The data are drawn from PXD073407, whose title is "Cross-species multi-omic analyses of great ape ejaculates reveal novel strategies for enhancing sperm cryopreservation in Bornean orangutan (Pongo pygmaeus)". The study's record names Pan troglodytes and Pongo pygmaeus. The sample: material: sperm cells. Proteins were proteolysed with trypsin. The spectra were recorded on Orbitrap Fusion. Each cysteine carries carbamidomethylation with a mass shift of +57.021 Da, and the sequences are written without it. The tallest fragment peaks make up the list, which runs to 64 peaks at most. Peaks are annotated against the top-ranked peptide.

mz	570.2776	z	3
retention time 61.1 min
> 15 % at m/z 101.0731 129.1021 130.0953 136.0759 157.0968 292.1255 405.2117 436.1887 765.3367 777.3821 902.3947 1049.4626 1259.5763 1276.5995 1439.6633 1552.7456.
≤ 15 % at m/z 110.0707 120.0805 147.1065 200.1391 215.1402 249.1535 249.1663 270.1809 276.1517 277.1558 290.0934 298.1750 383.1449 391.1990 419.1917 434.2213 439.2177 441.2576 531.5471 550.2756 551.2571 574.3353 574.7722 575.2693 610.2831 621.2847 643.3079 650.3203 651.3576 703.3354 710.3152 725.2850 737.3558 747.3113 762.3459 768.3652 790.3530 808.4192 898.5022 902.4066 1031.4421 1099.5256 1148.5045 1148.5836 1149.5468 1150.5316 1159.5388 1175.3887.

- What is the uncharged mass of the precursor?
  1707.811 Da, obtained as 3 × (m/z − 1.00728).

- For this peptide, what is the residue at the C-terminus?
  The residue is lysine (K).

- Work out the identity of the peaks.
  276.1517 [y2 +EK]; 436.1887 [y3 +C]; 650.3203 [y5 +TI]; 765.3367 [y6 +D]; 902.4066 [y7 +H]; 1049.4626 [y8 +F]; 574.7722 [y9++ +V]; 1276.5995 [y10 +Q]; 1439.6633 [y11 +Y]; 1552.7456 [y12 +L]; 157.0968 [b2 +GV]; 270.1809 [b3 +L]; 1031.4421 [y8-H2O]; 1259.5763 [y10-NH3]; 768.3652 [y12-NH3++]; 129.1021 [a2]; 215.1402 [internal TI]; 277.1558 [internal LY]; 391.1990 [internal YQV]; 405.2117 [internal LYQ]; 110.0707 [imm. H]; 120.0805 [imm. F]; 136.0759 [imm. Y]; 575.2693 [y9++ M+1]

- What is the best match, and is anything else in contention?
  GVLYQVFHDTICEK (confidence 99%)